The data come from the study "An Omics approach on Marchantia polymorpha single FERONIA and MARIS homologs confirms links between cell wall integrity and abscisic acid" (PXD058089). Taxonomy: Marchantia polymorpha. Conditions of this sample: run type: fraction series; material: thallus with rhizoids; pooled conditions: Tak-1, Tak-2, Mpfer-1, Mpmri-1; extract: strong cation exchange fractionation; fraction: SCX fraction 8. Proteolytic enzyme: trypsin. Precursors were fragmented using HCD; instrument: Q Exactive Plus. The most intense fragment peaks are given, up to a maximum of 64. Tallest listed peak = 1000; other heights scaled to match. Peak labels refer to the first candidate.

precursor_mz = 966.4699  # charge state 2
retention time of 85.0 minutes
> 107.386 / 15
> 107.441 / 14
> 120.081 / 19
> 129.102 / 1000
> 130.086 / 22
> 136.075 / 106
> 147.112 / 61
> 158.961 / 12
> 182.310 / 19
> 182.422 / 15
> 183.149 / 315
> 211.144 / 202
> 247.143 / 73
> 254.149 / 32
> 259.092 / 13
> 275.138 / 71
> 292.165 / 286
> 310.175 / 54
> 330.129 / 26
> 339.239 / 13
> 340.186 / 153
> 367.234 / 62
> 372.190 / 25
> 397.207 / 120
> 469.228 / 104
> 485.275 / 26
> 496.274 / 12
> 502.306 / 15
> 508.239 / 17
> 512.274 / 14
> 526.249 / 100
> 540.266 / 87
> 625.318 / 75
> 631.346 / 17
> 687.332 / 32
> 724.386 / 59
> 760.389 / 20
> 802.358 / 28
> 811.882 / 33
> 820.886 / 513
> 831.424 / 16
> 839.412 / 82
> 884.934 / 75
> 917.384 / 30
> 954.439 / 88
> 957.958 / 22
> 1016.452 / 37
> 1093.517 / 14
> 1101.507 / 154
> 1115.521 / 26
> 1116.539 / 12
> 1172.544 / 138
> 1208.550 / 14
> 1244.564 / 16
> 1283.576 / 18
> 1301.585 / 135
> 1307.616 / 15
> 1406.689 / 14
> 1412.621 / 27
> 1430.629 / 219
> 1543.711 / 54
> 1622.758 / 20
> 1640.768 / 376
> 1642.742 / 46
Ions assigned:
120.081,Imm-F
129.102,y1-H2O
130.086,y1-NH3
136.075,Imm-Y
147.112,y1
183.149,int(PI-CO)
211.144,int(PI)
259.092,int(EE)
275.138,b2-NH3
292.165,b2
310.175,y2
330.129,int(EEA)
339.239,int(KPI)
340.186,int(PIE)
372.190,b3-NH3
397.207,y3
469.228,int(PIEE)
485.275,b4-NH3
502.306,b4
508.239,y4-H2O
526.249,y4
540.266,int(PIEEA)
625.318,y5
631.346,b5
687.332,int(PIEEAF)
724.386,y6
760.389,b6
811.882,b14²⁺
820.886,y14²⁺
831.424,b7
839.412,y7
884.934,y15²⁺
954.439,y8
957.958,prec-NH3²⁺
1093.517,b9
1101.507,y9
1172.544,y10
1208.550,b10
1283.576,y11-H2O
1301.585,y11
1307.616,b11
1406.689,b12
1412.621,y12-H2O
1430.629,y12
1543.711,y13
1622.758,b14
1640.768,y14
Match: YKPIEEAFDDVVESYK (prob. 99%)
Calculated mass: 1930.9200 Da
Matched intensity: 92%
Protein: NAD-dependent epimerase/dehydratase domain-containing protein (AXG93_815s1630, A0A176W0A0)
Location: 307-322
Observed mass: 1930.925 Da
Order not shown by the fragments: none